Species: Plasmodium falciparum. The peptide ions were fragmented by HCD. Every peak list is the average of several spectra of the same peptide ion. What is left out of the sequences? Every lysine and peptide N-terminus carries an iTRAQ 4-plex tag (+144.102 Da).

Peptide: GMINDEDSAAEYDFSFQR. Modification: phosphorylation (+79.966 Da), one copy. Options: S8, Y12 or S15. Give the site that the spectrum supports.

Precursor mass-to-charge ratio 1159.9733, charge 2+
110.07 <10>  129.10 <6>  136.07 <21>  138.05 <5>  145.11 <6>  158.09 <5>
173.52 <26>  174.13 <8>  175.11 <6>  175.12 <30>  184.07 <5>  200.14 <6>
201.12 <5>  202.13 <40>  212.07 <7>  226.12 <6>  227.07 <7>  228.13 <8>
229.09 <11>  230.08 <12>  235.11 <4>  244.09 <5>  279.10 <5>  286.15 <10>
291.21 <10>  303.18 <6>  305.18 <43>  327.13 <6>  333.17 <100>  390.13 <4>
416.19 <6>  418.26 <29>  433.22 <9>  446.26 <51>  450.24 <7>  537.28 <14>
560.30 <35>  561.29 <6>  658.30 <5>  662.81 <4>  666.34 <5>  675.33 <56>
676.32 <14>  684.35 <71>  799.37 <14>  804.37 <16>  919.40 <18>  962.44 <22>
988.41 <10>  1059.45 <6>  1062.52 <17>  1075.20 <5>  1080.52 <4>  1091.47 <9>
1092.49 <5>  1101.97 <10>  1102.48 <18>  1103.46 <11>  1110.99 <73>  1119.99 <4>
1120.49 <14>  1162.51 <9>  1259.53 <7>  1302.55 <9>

The position is S8, as in GMINDEDS(+79.97)AAEYDFSFQR. S8 fits y7 at 962.44, y8 at 1091.47 and y9 at 1162.51; the alternative, Y12, fails to. For y5 at 684.35, y6 at 799.37 and y7 at 962.44, S8 gives a match and placement on S15 gives none.

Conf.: 0.99
Assignments:
Imm-Y 136.07
tag ion 145.11
y1-NH3 158.09
a1 174.13
y1 175.12
internal IN-CO 200.14
b1 202.13
internal IN 228.13
internal ND 230.08
internal FS 235.11
internal YD 279.10
y2-NH3 286.15
y2 303.18
a2 305.18
b2 333.17
a3 418.26
y3-NH3 433.22
b3 446.26
y3 450.24
y4 537.28
b4 560.30
b5-NH3 658.30
y5-H2O 666.34
b5 675.33
b5+i 676.32
y5 684.35
y6 799.37
b6 804.37
b7 919.40
y7 962.44
b8-H3PO4 988.41
y8 1091.47
y8+i 1092.49
parent-H3PO4²⁺ 1110.99
y9 1162.51
b11-H3PO4 1259.53
y11-H3PO4 1302.55